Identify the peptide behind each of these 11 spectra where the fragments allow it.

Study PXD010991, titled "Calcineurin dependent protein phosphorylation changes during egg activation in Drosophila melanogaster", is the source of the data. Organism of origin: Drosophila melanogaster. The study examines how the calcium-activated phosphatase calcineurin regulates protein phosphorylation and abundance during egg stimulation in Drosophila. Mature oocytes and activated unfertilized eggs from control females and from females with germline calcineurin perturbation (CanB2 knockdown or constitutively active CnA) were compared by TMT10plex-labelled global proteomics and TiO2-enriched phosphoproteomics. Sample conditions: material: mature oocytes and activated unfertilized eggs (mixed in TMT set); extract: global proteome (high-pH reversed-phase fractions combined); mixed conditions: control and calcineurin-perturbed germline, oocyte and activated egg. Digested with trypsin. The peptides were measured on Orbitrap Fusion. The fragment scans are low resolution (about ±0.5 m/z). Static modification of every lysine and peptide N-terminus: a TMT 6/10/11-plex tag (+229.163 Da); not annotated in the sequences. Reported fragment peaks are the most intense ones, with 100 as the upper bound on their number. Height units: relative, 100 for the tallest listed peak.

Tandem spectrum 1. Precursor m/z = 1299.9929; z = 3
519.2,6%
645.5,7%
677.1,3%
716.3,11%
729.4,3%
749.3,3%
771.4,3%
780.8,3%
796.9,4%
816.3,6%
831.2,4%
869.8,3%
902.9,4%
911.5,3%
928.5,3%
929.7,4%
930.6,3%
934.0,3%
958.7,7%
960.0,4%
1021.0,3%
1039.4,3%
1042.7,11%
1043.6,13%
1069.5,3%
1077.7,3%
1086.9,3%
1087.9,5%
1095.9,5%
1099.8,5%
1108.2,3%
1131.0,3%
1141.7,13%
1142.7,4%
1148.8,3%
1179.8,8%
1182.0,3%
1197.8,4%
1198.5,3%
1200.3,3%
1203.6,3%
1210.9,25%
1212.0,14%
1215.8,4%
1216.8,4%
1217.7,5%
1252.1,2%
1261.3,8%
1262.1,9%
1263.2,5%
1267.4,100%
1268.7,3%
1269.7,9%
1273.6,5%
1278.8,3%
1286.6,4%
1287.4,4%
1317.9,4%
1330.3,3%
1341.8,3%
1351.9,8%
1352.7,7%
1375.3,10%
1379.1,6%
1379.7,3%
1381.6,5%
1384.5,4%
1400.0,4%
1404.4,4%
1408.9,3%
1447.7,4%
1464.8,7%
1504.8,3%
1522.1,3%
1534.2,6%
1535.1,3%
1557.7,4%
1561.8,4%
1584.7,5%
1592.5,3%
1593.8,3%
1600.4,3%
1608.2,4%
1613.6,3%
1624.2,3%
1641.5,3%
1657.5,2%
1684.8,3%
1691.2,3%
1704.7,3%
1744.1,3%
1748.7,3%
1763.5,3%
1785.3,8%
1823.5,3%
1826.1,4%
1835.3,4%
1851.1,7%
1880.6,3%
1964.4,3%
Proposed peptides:
1. STTPISLIVS[Phospho]PTAELTQQQQLHQQQNAGQGGNGR at M+1 - 50%
2. STTPISLIVS[Phospho]PTAELTQQQQLHQQQN[Deamidated]AGQGGNGR - 25%
3. STTPISLIVSPT[Phospho]AELTQQQQLHQQQNAGQGGNGR at M+1 - 15%
Taxon: Drosophila melanogaster
Assigned peaks (first sequence): 645.5 y7; 716.3 y8; 729.4 b5; 929.7 b7; 1042.7 b8; 1141.7 b9; 1142.7 b9 13C; 1210.9 b10-H3PO4; 1212.0 b10-H3PO4 13C; 1267.4 precursor-H3PO4+++; 1351.9 y13; 1408.9 b12-H3PO4; 1464.8 y14

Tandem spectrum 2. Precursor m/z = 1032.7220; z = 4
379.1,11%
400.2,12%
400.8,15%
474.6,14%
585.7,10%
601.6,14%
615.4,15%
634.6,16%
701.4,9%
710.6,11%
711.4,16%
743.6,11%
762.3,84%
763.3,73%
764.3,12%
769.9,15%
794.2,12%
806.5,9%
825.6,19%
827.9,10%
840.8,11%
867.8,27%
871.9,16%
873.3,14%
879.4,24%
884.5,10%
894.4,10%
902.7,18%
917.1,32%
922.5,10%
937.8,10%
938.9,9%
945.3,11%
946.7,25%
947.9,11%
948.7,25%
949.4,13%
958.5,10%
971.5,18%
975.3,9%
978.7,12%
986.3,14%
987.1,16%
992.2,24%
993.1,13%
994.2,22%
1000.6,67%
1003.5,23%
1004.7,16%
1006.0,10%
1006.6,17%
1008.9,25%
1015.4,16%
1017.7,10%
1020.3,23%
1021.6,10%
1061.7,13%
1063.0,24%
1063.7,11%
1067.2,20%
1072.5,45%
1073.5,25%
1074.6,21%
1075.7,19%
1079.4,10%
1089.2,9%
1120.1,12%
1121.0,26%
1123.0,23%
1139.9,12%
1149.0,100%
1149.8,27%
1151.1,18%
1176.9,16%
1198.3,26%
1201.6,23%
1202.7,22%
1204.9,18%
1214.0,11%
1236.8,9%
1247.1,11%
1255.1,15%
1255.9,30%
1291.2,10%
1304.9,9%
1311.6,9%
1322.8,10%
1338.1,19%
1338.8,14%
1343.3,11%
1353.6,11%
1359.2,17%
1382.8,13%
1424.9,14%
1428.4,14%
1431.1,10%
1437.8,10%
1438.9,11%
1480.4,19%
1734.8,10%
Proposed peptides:
1. NMSAEPSGS[Phospho]PSTYNVGNAAQNNSIGGHNLGNNTAASASR at M+1 - 20%
2. NMSAEPSGSPSTYNVGNAAQNNSIGGHNLGNNTAAS[Phospho]ASR at M+1 - 10%
3. NMSAEPSGSPSTYNVGNAAQNNSIGGHNLGNNTAASAS[Phospho]R at M+1 - 5%
Positional isomers that this scan does not fully resolve.
Assigned peaks (first sequence): 615.4 b4-H2O; 762.3 b5; 946.7 b7; 947.9 b7 13C; 948.7 y10; 992.2 y20++; 1003.5 b8; 1004.7 b8 13C; 1061.7 y11; 1072.5 b9-H3PO4; 1073.5 b9-H3PO4 13C; 1120.1 y23++; 1149.0 y24++; 1198.3 y25++; 1255.1 y26++; 1359.2 b26-H3PO4++; 1431.1 y29++

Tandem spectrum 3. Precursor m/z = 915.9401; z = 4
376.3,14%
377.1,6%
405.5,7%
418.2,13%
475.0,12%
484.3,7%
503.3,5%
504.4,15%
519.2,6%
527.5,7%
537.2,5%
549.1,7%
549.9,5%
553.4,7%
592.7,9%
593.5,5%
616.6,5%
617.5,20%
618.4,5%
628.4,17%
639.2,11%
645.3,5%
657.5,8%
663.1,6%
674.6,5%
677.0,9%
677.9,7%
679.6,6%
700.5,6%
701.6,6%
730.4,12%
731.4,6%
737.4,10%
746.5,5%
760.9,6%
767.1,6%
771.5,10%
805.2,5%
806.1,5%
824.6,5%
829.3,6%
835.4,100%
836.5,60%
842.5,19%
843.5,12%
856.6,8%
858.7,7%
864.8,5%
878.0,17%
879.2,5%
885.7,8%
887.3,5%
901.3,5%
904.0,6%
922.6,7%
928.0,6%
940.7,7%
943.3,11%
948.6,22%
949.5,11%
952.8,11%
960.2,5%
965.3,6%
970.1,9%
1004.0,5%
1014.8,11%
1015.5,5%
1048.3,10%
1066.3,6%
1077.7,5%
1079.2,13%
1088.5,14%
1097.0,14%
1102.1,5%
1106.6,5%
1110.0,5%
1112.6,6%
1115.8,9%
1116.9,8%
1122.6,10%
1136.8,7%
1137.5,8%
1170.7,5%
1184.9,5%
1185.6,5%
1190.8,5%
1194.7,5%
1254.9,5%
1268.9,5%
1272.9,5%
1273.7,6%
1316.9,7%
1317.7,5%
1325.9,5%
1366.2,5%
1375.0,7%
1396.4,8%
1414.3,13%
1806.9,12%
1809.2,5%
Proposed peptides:
1. GIGDGAAAATTSAS[Phospho]PVAM[Oxidation]LSSS[Phospho]PPPLLPVS[Phospho]PLSR - 40%
2. GIGDGAAAATTSAS[Phospho]PVAM[Oxidation]LSS[Phospho]SPPPLLPVS[Phospho]PLSR - 10%
3. GIGDGAAAATTSAS[Phospho]PVAM[Oxidation]LS[Phospho]SSPPPLLPVS[Phospho]PLSR - 5%
4. GIGDGAAAATTSAS[Phospho]PVAM[Oxidation]LSSS[Phospho]PPPLLPVSPLS[Phospho]R - 5%
Positional isomers that this scan does not fully resolve.
Assigned peaks (first sequence): 418.2 y7++; 475.0 y8++; 628.4 y11++ or y12-H3PO4++; 639.2 y5; 677.0 y12++; 700.5 b6; 737.4 y7-H3PO4; 771.5 b7; 835.4 y7; 836.5 y7 13C; 842.5 b8; 843.5 b8 13C; 928.0 b18++; 948.6 y8; 949.5 y8 13C; 1115.8 b11; 1254.9 y12-H3PO4; 1325.9 y25-H3PO4++; 1806.9 y16

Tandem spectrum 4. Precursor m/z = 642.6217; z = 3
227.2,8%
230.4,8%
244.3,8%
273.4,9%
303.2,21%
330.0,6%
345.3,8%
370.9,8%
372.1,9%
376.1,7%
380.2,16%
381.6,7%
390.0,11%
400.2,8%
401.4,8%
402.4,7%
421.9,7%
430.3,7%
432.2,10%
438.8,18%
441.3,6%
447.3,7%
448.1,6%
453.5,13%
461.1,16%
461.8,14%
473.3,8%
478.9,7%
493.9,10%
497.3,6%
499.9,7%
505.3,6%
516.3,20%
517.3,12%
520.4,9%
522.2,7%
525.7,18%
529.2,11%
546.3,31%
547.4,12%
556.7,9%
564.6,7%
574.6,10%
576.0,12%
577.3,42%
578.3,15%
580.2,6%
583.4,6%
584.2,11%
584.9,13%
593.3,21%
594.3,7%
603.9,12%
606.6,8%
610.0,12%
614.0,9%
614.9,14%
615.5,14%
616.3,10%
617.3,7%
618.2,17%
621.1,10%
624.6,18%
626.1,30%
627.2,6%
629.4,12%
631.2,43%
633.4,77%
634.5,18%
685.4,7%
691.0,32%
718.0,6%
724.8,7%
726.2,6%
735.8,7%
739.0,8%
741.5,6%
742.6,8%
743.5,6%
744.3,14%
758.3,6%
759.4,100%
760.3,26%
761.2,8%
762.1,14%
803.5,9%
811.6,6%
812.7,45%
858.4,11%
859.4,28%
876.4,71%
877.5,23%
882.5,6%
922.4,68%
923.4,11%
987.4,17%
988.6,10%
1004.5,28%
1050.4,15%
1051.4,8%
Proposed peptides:
1. N[Deamidated]GNQDYQDQSNEQR - 85%
2. NGN[Deamidated]QDYQDQSNEQR - 10%
Positional isomers that this scan does not fully resolve.
Taxon: Drosophila melanogaster
Assigned peaks (first sequence): 303.2 y2; 345.3 b1; 432.2 y3; 438.8 y7++; 516.3 b3; 529.2 y4-NH3; 546.3 y4; 547.4 y4 13C; 583.4 b8++; 584.2 y9++; 633.4 y5; 634.5 y5 13C; 691.0 b10++; 744.3 y6-NH3; 759.4 b5; 760.3 b5 13C; 812.7 b12++; 876.4 y7 or b13++; 922.4 b6; 923.4 b6 13C; 1004.5 y8; 1050.4 b7; 1051.4 b7 13C

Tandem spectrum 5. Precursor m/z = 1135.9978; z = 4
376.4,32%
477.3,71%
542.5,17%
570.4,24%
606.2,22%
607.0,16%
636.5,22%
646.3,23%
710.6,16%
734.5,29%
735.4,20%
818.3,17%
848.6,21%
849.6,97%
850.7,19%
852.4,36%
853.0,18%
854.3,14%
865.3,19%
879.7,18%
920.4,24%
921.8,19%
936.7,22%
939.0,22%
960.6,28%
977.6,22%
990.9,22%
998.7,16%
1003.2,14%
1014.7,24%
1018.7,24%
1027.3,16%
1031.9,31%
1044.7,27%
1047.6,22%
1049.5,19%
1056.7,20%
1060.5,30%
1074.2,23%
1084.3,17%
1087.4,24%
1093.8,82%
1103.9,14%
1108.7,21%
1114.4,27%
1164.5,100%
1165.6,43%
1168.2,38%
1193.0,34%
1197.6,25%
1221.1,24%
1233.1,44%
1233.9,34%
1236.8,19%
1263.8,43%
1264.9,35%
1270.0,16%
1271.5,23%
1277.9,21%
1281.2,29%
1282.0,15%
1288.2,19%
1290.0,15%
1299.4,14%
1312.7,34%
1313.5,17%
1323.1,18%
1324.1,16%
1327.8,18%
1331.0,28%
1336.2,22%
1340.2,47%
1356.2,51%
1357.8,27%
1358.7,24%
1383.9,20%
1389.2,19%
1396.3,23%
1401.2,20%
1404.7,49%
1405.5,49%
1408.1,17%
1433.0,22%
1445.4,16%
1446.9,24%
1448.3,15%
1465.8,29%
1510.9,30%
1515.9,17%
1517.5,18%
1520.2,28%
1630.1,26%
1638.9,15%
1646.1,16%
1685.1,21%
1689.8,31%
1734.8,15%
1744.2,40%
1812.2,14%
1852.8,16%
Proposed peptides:
1. DEKNDN[Deamidated]DETDS[Phospho]PHEAAEIEEPDEEVDEADQETK - 45%
2. DEKN[Deamidated]DNDETDS[Phospho]PHEAAEIEEPDEEVDEADQETK - 30%
3. DEKNDNDETDS[Phospho]PHEAAEIEEPDEEVDEADQETK at M+1 - 10%
Either deamidation, or the instrument picked a heavier isotope.
Assigned peaks (first sequence): 376.4 y1; 477.3 y2; 606.2 y3; 710.6 b8++; 734.5 y4; 849.6 y5; 850.7 y5 13C; 853.0 b11-H3PO4++; 920.4 y6; 1049.5 y7; 1060.5 b5; 1164.5 y8; 1165.6 y8 13C; 1263.8 y9; 1264.9 y9 13C; 1312.7 b30+++ or y21-H2O++; 1340.2 b19++; 1510.9 b22++

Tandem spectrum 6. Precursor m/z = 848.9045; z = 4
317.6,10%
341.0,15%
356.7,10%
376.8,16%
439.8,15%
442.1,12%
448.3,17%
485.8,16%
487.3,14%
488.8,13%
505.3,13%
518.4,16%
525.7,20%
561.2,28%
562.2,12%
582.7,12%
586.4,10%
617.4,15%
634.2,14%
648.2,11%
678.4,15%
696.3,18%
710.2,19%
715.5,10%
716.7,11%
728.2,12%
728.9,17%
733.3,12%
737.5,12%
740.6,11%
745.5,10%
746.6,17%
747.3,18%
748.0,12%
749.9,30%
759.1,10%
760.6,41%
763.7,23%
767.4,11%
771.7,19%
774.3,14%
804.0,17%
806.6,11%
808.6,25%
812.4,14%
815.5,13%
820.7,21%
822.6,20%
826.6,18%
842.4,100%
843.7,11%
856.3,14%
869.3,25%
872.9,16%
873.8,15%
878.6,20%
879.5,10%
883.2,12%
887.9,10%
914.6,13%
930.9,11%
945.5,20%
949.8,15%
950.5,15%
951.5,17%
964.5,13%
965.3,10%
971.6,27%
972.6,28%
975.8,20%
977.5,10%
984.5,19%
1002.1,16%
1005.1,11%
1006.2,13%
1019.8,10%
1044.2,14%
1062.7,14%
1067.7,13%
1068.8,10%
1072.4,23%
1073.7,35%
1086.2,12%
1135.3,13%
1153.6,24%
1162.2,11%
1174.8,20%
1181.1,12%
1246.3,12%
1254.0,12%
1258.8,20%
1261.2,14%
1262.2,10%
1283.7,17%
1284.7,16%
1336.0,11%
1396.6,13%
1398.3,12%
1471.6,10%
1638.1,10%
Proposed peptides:
1. SVAM[Oxidation]LMAS[Phospho]PSSEEQSVATSTTEPAIISDAR at M+1 - 50%
2. SVAM[Oxidation]LMASPSS[Phospho]EEQSVATSTTEPAIISDAR at M+1 - 20%
3. SVAM[Oxidation]LMASPS[Phospho]SEEQSVATSTTEPAIISDAR at M+1 - 15%
Positional isomers that this scan does not fully resolve.
Taxon: Drosophila melanogaster
Assigned peaks (first sequence): 448.3 y4; 487.3 b3; 561.2 y5; 562.2 y5 13C; 634.2 b4; 745.5 y7; 747.3 b5; 842.4 y8; 930.9 b15++; 971.6 y9 or b16-H2O++; 1072.4 y10; 1162.2 b21-H3PO4++

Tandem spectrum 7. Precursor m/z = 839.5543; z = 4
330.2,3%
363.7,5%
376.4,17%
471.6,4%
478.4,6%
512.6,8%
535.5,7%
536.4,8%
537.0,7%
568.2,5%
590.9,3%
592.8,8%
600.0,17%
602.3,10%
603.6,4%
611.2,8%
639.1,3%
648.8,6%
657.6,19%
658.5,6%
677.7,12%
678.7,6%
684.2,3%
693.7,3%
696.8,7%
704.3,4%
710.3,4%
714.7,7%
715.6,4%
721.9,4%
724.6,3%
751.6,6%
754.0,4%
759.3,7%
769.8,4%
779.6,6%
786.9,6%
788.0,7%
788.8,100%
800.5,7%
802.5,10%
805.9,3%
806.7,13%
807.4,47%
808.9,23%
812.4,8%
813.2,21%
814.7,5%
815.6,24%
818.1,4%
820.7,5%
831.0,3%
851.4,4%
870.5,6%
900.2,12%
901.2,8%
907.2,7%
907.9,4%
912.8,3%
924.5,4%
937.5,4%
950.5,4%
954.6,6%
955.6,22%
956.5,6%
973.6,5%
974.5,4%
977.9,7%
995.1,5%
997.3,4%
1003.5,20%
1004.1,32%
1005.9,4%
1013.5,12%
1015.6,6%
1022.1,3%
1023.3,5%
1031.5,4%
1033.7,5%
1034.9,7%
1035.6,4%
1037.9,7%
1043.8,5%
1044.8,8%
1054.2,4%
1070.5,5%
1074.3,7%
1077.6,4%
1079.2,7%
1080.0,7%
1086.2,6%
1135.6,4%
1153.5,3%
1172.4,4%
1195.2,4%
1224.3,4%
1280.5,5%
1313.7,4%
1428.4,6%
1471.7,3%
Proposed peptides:
1. HEDNDDDQDDENS[Phospho]GEEEHS[Phospho]S[Phospho]PEK - 90%
Taxon: Drosophila melanogaster
Assigned peaks: 376.4 y1; 600.0 b8++; 602.3 y3; 611.2 b3; 657.6 b9++; 807.4 b18+++; 900.2 y12++; 955.6 b6 or y13-H2O++; 1004.1 b15-H2O++; 1428.4 b10

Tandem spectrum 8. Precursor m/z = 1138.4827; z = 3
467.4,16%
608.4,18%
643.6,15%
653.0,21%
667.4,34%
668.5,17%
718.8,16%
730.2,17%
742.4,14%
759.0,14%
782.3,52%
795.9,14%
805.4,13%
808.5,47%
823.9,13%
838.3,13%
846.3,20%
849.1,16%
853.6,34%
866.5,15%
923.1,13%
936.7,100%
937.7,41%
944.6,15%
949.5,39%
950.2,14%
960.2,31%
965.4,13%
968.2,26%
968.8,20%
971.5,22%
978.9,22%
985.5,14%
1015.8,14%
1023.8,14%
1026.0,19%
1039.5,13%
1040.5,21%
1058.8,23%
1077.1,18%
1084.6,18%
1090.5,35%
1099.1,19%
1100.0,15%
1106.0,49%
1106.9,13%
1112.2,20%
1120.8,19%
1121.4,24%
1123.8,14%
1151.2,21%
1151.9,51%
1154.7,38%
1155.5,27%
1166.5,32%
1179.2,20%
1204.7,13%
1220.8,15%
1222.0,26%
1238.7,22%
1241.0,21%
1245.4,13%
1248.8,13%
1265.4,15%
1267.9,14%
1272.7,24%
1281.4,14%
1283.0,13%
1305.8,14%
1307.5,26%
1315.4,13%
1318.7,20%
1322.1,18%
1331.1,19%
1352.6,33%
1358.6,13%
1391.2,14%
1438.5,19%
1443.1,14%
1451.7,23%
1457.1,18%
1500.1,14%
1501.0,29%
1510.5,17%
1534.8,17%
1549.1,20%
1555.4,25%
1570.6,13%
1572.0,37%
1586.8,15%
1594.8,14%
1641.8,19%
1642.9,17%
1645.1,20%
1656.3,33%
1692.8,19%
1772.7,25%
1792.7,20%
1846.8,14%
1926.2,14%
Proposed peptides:
1. SYQSLQSQS[Phospho]PDLEADGDEDADADAEYER - 90%
2. SYQSLQS[Phospho]QSPDLEADGDEDADADAEYER - 10%
Positional isomers that this scan does not fully resolve.
Taxon: Drosophila melanogaster
Assigned peaks (first sequence): 467.4 y3; 608.4 b3; 667.4 y5; 668.5 y5 13C; 782.3 y6; 808.5 b5; 853.6 y7; 936.7 b6; 937.7 b6 13C; 1023.8 b7; 1039.5 y9; 1106.0 precursor-H3PO4+++; 1151.9 b8; 1154.7 y10; 1155.5 y10 13C; 1179.2 b19-H2O++; 1220.8 b9-H3PO4; 1267.9 b22-H3PO4++; 1281.4 b21++; 1318.7 b9; 1549.1 y27++; 1570.6 y14; 1641.8 y15; 1642.9 y15 13C; 1772.7 b13

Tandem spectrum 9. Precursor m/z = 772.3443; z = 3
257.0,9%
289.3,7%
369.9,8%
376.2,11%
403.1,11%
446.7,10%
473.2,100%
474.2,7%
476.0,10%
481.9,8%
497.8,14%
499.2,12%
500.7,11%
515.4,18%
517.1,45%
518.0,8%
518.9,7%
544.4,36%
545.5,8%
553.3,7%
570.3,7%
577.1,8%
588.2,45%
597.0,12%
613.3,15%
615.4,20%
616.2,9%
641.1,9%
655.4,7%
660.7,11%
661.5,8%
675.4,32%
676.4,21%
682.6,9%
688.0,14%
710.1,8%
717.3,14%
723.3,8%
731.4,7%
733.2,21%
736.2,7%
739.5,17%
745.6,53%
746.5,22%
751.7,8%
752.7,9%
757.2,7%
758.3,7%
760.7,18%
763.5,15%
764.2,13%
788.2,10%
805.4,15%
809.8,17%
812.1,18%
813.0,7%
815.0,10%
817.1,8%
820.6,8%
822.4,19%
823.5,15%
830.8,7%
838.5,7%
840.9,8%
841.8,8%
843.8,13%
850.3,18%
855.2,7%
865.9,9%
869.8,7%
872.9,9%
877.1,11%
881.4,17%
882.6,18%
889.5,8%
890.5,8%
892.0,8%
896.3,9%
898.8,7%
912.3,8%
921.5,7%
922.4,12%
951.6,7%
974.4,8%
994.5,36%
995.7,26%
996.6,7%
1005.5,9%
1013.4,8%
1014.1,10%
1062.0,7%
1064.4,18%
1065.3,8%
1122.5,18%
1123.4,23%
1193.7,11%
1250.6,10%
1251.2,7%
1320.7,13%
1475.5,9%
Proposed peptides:
1. DTS[Phospho]PGNIQQNQM[Oxidation]SANNNR at M+1 - 85%
2. DT[Phospho]SPGNIQQNQM[Oxidation]SANNNR at M+1 - 15%
Positional isomers that this scan does not fully resolve.
Taxon: Drosophila melanogaster
Assigned peaks (first sequence): 289.3 y2; 403.1 y3; 499.2 y4-H2O; 515.4 b3-H3PO4; 517.1 y4; 518.0 y4 13C; 570.3 y5-H2O; 577.1 b9-H3PO4++; 588.2 y5; 597.0 y10++; 613.3 b3; 660.7 y11++; 675.4 y6; 710.1 b4; 717.3 y12++; 815.0 b13-H3PO4++; 820.6 b12++; 822.4 y7; 850.3 b14-H3PO4++; 881.4 b6; 994.5 b7; 995.7 b7 13C; 1013.4 b16++; 1064.4 y9; 1065.3 y9 13C; 1122.5 b8; 1250.6 b9; 1320.7 y11

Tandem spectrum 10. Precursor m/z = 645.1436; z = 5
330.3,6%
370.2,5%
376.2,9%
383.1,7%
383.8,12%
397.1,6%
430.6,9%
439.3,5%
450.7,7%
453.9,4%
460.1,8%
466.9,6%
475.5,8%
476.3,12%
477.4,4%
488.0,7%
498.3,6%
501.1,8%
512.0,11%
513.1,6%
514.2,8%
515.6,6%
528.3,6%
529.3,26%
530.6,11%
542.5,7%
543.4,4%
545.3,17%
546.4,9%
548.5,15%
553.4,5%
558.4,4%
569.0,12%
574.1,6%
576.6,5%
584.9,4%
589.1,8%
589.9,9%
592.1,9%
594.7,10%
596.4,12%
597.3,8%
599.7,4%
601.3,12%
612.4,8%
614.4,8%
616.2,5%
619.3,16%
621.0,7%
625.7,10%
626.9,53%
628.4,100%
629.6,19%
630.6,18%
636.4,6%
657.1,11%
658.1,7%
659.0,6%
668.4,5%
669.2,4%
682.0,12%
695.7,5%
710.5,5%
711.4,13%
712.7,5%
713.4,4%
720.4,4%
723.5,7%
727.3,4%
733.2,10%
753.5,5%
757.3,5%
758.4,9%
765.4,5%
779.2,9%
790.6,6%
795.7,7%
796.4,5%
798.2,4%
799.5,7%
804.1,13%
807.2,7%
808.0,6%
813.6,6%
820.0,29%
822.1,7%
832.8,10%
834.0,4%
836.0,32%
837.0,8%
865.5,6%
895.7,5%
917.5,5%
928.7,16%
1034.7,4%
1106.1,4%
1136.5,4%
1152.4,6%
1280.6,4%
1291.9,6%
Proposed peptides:
1. TVVVHADADDLGQGGHELSKSTGNAGAR at M+1 - 98%
Taxon: Drosophila melanogaster
Assigned peaks: 476.3 b7++; 512.0 b8++; 529.3 b3; 545.3 y6; 601.3 b16+++; 626.9 b10++; 628.4 b4; 629.6 b4 13C; 657.1 y18+++; 733.2 y8; 765.4 b5; 779.2 y13++; 832.8 b15++; 836.0 y15++; 928.7 y17++

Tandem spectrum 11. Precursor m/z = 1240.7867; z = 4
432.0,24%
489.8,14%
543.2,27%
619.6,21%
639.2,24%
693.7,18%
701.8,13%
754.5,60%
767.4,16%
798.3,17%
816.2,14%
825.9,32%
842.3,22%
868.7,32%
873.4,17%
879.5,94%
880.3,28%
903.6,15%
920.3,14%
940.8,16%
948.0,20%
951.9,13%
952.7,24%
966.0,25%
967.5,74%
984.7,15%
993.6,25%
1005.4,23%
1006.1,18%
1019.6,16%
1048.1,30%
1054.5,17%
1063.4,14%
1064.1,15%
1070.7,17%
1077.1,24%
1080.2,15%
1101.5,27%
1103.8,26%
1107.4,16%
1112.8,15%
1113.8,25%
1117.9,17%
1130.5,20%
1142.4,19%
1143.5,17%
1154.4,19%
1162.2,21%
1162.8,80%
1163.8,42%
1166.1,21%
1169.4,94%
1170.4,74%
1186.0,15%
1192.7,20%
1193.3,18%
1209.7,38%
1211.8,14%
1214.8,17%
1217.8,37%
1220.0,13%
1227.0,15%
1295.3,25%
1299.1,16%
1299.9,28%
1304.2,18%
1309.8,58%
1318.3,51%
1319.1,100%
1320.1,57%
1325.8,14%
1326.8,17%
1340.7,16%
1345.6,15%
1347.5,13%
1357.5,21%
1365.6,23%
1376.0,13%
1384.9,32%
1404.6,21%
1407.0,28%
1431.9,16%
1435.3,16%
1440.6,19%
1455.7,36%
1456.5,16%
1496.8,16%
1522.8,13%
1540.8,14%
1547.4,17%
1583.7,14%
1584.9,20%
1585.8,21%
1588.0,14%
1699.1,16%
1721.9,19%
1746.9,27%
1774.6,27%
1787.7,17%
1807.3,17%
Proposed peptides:
1. FDDFNVDDEEEDS[Phospho]DDNIPSLSQN[Deamidated]DEDDEEGGEGDKEK - 45%
2. FDDFNVDDEEEDS[Phospho]DDNIPSLSQNDEDDEEGGEGDKEK at M+1 - 25%
3. FDDFNVDDEEEDS[Phospho]DDNIPSLSQ[Deamidated]NDEDDEEGGEGDKEK - 5%
Either deamidation, or the instrument picked a heavier isotope.
Assigned peaks (first sequence): 432.0 y3++; 754.5 b4; 868.7 b5; 948.0 y13++; 967.5 b6; 1162.2 b18-H3PO4++; 1163.8 y6; 1169.4 y27+++; 1319.1 y20++; 1326.8 b9; 1345.6 b21-H2O++; 1376.0 y21++; 1407.0 y9; 1455.7 b10; 1584.9 b11; 1585.8 b11 13C